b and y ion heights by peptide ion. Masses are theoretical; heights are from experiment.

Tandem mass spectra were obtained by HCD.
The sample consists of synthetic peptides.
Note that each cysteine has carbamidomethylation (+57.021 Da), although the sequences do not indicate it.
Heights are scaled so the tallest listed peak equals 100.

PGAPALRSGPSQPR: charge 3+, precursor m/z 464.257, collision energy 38
155.081   56 b2
175.119   46 y1
226.119   21 b3
272.172   9 y2
394.208   4 b5
499.281   4 y9 2+
534.799   12 y10 2+
583.325   56 y11 2+
584.315   12 y5
618.844   15 y12 2+
647.355   100 y13 2+
728.369   13 y7

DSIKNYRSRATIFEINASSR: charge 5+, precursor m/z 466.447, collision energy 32
175.119   23 y1
203.066   4 b2
210.614   3 y4 2+
262.151   45 y2
267.635   1 y5 2+
349.183   64 y3
420.220   49 y4
431.562   5 b11 3+
444.245   2 b4
469.256   18 b12 3+
518.279   43 b13 3+
534.263   31 y5
561.293   100 b14 3+
598.988   3 b15 3+
637.002   3 b16 3+
646.839   5 b11 2+
647.347   2 y6
703.381   29 b12 2+
776.915   28 b13 2+
841.436   56 b14 2+
897.979   5 b15 2+
955.000   2 b16 2+

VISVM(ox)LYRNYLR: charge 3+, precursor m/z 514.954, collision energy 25
175.119   1 y1
213.160   8 b2
288.203   1 y2
300.192   1 b3
361.209   1 y5 2+
399.260   1 b4
442.741   1 y6 2+
451.266   1 y3
489.776   1 b8 2+
499.283   1 y7 2+
546.296   1 b5
565.309   1 y4
572.800   2 y8 2+
622.334   3 y9 2+
628.329   1 b10 2+
665.850   100 y10 2+
722.392   12 y11 2+
1092.587   1 b9

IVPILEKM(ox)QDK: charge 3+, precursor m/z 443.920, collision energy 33
147.113   21 y1
213.160   47 b2
262.140   15 y2
333.168   4 y5 2+
390.198   12 y3
397.689   4 y6 2+
454.231   42 y7 2+
510.773   34 y8 2+
537.234   30 y4
559.300   85 y9 2+
608.834   3 y10 2+
665.329   34 y5
794.371   44 y6
907.455   100 y7
1020.539   16 y8

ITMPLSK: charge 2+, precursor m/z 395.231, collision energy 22
147.113   1 y1
215.139   32 b2
222.644   1 y4 2+
234.145   6 y2
288.165   3 y5 2+
338.689   1 y6 2+
347.229   2 y3
443.232   1 b4
444.282   43 y4
575.322   84 y5
676.370   100 y6

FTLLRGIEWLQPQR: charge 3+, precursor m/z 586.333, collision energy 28
175.119   8 y1
200.619   11 y3 2+
249.123   19 b2
264.648   2 y4 2+
303.178   2 y2
316.200   1 b5 2+
321.190   3 y5 2+
362.207   1 b3
400.230   97 y3
414.230   3 y6 2+
465.774   5 b8 2+
478.751   1 y7 2+
528.289   62 y4
558.814   14 b9 2+
615.356   7 b10 2+
631.393   3 b5
641.373   29 y5
641.854   6 y10 2+
679.385   2 b11 2+
688.414   2 b6
698.396   24 y11 2+
754.938   100 y12 2+
801.498   9 b7
805.462   43 y13 2+
827.452   17 y6
930.541   37 b8
956.495   5 y7
1116.620   28 b9
1126.600   1 y9
1229.704   12 b10
1357.763   3 b11